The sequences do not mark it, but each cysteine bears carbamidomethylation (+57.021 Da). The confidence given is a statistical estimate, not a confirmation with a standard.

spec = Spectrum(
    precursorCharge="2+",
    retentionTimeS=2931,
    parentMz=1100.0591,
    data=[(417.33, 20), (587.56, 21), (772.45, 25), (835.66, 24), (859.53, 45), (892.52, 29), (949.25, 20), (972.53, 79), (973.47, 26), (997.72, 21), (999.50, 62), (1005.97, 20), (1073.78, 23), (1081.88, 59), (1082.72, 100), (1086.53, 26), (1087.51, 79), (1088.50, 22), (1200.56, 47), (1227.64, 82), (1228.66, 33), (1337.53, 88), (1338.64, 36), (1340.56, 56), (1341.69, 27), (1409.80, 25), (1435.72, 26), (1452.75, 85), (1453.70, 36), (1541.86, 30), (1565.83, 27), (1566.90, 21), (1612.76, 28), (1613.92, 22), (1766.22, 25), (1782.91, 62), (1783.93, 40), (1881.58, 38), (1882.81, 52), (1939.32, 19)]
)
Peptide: STNIW[+31.9898]IDHLDLSNAGIVGNK 0.90
Calculated monoisotopic mass: 2198.0968 Da; Bonds covered: 15 of 19; Neutral mass: 2198.104 Da; Order taken from the database: S1-T2, V17-K20
Fragment assignments: 417.33 [y4], 587.56 [y6], 772.45 [y8], 835.66 [b15^2], 859.53 [y9], 892.52 [y16^2], 949.25 [y17^2], 972.53 [y10], 973.47 [y10 isotope], 999.50 [b8], 1005.97 [y18^2], 1087.51 [y11], 1088.50 [y11 isotope], 1200.56 [y12], 1227.64 [b10], 1228.66 [b10 isotope], 1337.53 [y13], 1338.64 [y13 isotope], 1340.56 [b11], 1341.69 [b11 isotope], 1409.80 [b12-H2O], 1435.72 [y14-NH3], 1452.75 [y14], 1453.70 [y14 isotope], 1541.86 [b13], 1565.83 [y15], 1566.90 [y15 isotope], 1612.76 [b14], 1613.92 [b14 isotope], 1782.91 [b16], 1783.93 [y16]

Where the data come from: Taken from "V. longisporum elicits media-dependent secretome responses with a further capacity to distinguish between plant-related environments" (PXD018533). Origin (species): Verticillium longisporum. Sample conditions: strain: Vl43; material: culture supernatant (exoproteome); medium: simulated xylem medium; time: 4 days in test medium after 4 days pre-culture. Digestion of the proteins employed trypsin. Fragmentation by CID; spectra measured on LTQ Orbitrap Velos. Fragment m/z values are accurate only to about 0.5.